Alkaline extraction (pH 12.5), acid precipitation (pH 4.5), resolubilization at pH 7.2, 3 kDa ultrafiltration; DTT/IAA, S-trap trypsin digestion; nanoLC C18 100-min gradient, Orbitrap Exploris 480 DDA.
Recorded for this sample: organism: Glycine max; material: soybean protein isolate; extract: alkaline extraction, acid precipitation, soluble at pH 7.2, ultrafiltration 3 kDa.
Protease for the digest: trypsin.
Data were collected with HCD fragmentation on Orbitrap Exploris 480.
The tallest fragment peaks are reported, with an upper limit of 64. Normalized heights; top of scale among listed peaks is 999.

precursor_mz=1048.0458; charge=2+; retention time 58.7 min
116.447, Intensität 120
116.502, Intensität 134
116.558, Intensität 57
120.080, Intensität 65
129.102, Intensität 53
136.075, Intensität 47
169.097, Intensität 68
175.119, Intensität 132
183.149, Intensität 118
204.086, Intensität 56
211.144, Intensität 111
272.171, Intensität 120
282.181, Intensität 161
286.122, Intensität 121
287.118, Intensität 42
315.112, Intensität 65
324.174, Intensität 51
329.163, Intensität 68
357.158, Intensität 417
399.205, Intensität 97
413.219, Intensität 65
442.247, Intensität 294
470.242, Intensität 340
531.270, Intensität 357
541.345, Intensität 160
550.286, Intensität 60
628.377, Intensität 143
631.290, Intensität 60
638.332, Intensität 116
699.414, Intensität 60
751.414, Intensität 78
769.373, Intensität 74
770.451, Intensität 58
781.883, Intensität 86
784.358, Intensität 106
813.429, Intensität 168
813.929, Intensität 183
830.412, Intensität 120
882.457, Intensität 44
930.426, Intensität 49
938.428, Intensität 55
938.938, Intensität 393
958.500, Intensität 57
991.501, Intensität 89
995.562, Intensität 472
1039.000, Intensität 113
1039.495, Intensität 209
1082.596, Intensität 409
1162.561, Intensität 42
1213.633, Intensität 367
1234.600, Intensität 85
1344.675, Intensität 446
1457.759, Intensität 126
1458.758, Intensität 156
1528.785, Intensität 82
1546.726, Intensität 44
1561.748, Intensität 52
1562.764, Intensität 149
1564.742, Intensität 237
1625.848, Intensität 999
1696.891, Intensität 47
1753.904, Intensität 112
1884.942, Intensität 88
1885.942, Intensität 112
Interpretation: LPMGAPALMMSPQAASPGLVR [very high]
Formula: C91H155N25O25S3; Monoisotopic mass: 2094.0788 Da; Precursor mass error: -0.8 ppm; Intensity explained: 68%; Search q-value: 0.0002; Observed mass: 2094.077 Da; Order not shown by the fragments: P12-Q13, P17-V20
Annotation:
internal-AP: 169.097
y1: 175.119
a2: 183.149
b2: 211.144
internal-PAL: 282.181
internal-PMG: 286.122
b3-H2O: 324.174
internal-PMGA: 357.158
b4: 399.205
internal-PALM: 413.219
a5: 442.247
b5: 470.242
y5: 541.345
y6: 628.377
internal-PALMMS: 631.290
b7: 638.332
y7: 699.414
b8: 751.414
y8: 770.451
y16 2+: 813.429
y16 2+ isotope: 813.929
b9: 882.457
y20 2+: 991.501
y10: 995.562
y11: 1082.596
y12: 1213.633
y13: 1344.675
y14: 1457.759
y14 isotope: 1458.758
y15: 1528.785
y16: 1625.848
y17: 1696.891
y18: 1753.904
y19: 1884.942
y19 isotope: 1885.942